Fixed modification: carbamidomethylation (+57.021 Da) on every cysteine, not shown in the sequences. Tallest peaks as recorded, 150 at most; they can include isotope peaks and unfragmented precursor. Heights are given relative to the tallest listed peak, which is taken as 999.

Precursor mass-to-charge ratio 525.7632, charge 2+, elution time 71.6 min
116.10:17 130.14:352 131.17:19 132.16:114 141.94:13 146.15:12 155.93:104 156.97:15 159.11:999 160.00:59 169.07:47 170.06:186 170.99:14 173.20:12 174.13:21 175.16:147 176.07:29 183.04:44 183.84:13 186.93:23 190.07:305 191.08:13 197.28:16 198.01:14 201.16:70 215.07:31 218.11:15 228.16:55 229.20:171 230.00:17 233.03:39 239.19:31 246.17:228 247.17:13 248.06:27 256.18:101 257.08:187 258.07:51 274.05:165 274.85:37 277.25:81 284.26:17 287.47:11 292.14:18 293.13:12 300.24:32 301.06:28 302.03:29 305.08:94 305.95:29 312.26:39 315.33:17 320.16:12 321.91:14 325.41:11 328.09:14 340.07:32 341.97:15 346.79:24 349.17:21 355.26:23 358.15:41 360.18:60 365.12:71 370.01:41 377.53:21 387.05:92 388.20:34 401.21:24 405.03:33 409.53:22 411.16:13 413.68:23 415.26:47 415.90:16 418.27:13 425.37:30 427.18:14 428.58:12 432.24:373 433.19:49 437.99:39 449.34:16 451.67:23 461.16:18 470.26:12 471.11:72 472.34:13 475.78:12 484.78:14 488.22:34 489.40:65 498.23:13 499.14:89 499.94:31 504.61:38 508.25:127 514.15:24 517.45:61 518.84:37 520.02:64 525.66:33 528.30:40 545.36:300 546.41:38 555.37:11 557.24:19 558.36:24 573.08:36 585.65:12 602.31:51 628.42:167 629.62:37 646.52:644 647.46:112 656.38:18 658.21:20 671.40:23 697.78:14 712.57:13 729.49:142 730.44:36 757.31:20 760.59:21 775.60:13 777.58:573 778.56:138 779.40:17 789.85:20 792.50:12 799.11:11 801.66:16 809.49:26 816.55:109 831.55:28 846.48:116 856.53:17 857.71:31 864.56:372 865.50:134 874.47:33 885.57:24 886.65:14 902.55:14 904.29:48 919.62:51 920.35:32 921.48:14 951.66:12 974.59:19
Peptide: WSMTIWAR 99%
Molecular formula: C49H71N13O11S; Cleavages seen: 6 of 7; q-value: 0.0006
Fragment matches: 175.16 -> y1; 228.16 -> y2-H2O; 229.20 -> y2-NH3; 246.17 -> y2 or a2; 256.18 -> b2-H2O; 274.05 -> b2; 387.05 -> b3-H2O; 388.20 -> b3-H2O isotope; 415.26 -> y3-NH3; 432.24 -> y3; 433.19 -> y3 isotope; 488.22 -> b4-H2O; 528.30 -> y4-NH3; 545.36 -> y4; 546.41 -> y4 isotope; 628.42 -> y5-H2O; 646.52 -> y5; 647.46 -> y5 isotope; 777.58 -> y6; 778.56 -> y6 isotope; 846.48 -> y7-H2O; 864.56 -> y7; 865.50 -> y7 isotope

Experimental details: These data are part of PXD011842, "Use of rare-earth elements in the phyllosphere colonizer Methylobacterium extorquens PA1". Sample: Methylorubrum extorquens PA1. The digesting enzyme was trypsin. How were the spectra acquired? On Orbitrap Fusion, using HCD. The fragment scans are low resolution (about ±0.5 m/z).